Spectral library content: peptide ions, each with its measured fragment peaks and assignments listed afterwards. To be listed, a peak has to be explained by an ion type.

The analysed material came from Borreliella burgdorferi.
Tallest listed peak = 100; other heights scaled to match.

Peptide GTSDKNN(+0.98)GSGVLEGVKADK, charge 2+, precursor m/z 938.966
- 129.102(100.0) y1-H2O
- 147.113(10.4) y1
- 159.076(12.4) b2
- 228.098(8.4) b3-H2O
- 244.129(21.0) y2-H2O
- 262.140(16.0) y2
- 300.156(6.2) internal LEG
- 313.151(9.0) internal SDK-H2O
- 315.167(11.8) y3-H2O
- 331.162(7.5) internal SDK
- 333.178(40.5) y3
- 343.126(9.7) b4-H2O
- 356.230(6.2) internal GVKA
- 358.173(6.3) internal DKN
- 361.136(13.4) b4
- 443.262(10.3) y4-H2O
- 461.273(45.1) y4
- 471.220(8.7) b5-H2O
- 489.231(8.1) b5
- 560.341(8.0) y5
- 585.263(11.7) b6-H2O
- 586.249(9.0) b6-NH3
- 603.275(27.6) b6
- 617.363(46.1) y6
- 700.293(6.5) b7-H2O
- 718.301(34.0) b7
- 728.398(5.8) y7-H2O
- 746.406(21.3) y7
- 758.903(14.6) y15 2+
- 808.404(6.1) b17 2+
- 859.489(30.6) y8
- 859.933(6.7) y17 2+
- 865.914(9.6) b18 2+
- 866.417(11.3) b18 2+ isotope
- 929.963(19.8) parent-H2O 2+
- 930.460(29.3) parent-NH3 2+
- 958.556(6.0) y9
- 1015.581(15.3) y10
- 1018.446(9.2) b11
- 1102.613(15.1) y11
- 1131.530(6.2) b12
- 1141.624(8.2) y12-H2O
- 1159.633(71.4) y12
- 1256.649(8.3) y13-H2O
- 1257.646(9.4) y13-NH3
- 1260.577(11.8) b13
- 1274.660(63.7) y13
- 1317.595(7.0) b14
- 1370.689(10.8) y14-H2O
- 1371.678(16.1) y14-NH3
- 1388.699(53.0) y14
- 1398.651(5.8) b15-H2O
- 1416.661(10.7) b15
Estimated confidence: confident, 99%